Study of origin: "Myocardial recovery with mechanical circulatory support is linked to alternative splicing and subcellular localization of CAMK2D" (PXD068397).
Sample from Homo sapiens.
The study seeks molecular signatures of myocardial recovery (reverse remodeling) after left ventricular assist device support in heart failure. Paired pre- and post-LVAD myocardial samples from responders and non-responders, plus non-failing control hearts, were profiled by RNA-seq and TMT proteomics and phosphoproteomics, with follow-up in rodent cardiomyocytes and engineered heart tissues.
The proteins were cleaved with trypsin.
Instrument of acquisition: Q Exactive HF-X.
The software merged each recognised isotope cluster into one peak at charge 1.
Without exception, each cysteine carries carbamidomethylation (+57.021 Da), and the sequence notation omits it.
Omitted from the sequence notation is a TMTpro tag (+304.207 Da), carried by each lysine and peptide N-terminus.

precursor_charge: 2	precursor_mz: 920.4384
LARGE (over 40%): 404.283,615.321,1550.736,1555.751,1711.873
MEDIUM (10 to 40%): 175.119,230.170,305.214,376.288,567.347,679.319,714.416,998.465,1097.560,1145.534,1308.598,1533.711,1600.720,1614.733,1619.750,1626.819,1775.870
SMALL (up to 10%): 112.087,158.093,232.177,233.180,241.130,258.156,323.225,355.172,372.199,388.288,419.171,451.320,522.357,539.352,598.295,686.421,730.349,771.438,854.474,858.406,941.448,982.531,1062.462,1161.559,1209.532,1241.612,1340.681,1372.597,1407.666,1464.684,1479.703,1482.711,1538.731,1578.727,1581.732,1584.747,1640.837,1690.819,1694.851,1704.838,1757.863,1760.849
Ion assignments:
- y1, 175.12
- y6, 679.32
- b1, 404.28
- b2, 567.35
- b3, 714.42
- b4, 771.44
- b7, 1161.56
- y1-NH3, 158.09
- y2-CH4SO, 258.16
- y3-CH4SO, 372.20
- y3-NH3, 419.17
- y6-CH4SO, 615.32
- y7-CH4SO, 730.35
- y8-CH4SO, 858.41
- y10-CH4SO, 1062.46
- y11-CH4SO, 1209.53
- y12-CH4SO, 1372.60
- b5-CH4SO, 854.47
- b6-CH4SO, 982.53
- b7-CH4SO, 1097.56
- b9-CH4SO, 1241.61
- b10-CH4SO, 1340.68
- a1, 376.29
- a2, 539.35
- a3, 686.42
- imm. R-NH3, 112.09
- intact tag, 305.21
Peptide call: VYFGM[+15.9949]QDGSVNM[+15.9949]R - 0.99
Mods: oxidation on M5 and oxidation on M12
Molecular formula: C72[13C]7H123N19[15N]2O25S2
Calculated mass: 1838.8616 Da
Share of listed intensity explained: 38%
Cleavages seen: 6 of 12
Source protein: Ribose-5-phosphate isomerase (RPIA, P49247)
Position in protein: 294-306
Residues the ladder does not order: M5-D7, G8-M12